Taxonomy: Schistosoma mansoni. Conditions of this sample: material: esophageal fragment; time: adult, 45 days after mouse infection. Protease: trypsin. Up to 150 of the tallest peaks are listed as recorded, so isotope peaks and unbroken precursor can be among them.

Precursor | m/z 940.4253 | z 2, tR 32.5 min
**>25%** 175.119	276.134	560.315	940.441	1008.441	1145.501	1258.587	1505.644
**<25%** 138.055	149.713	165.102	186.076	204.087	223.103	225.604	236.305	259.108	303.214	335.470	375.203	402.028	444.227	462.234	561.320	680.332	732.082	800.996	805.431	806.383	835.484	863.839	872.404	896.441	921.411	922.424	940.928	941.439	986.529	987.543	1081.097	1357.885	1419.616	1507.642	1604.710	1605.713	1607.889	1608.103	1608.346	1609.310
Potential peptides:
1. FQVSC[+57.0215]IHSDMDQEKR, probability 99%
Modified residues: carbamidomethylation on C5
Molecular formula: C77H122N24O27S2
Calculated monoisotopic mass: 1878.8353 Da
Matched intensity: 67%
Cleavages seen: 11 of 14
Order taken from the database: F1-Q2, M10-D11, Q12-E13
Identified fragments:
- 175.12: y1
- 303.21: y2
- 560.32: y4
- 806.38: y6
- 921.41: y7
- 1008.44: y8
- 1145.50: y9
- 1258.59: y10
- 1505.64: y12
- 1604.71: y13
- 276.13: b2
- 375.20: b3
- 462.23: b4
- 872.40: b7
- 259.11: b2-NH3
- 444.23: b4-H2O
- 561.32: y4 isotope
- 1605.71: y13 isotope